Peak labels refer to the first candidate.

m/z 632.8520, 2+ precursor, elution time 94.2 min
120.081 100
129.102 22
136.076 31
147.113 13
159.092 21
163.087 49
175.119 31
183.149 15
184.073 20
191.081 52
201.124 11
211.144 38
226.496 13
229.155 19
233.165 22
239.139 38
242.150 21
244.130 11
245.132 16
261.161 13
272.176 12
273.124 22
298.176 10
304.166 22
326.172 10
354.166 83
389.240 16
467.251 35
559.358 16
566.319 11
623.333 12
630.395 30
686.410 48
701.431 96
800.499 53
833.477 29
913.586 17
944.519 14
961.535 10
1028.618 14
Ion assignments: 120.081 (Imm-F), 129.102 (y1-H2O), 147.113 (y1), 163.087 (a1), 191.081 (b1), 298.176 (int. PTV), 304.166 (b2), 389.240 (y3), 686.410 (y6), 833.477 (y7), 961.535 (y8)
Candidate sequences:
#1 (carb)-FLQFPTVLEK: strong, 85%
#2 other: very weak, 15%
Mods: carbamylation on the N-terminus
Precursor error: +2.5 ppm
Matched intensity: 33%
Bonds covered: 6 of 9
Residues whose order the peaks leave open: P5-V7, L8-E9

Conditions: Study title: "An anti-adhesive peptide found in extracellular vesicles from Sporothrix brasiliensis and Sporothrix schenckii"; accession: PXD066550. Organism(s): Sporothrix sp. Digestion was done with trypsin. Spectra were recorded on Orbitrap Exploris 480 using HCD fragmentation.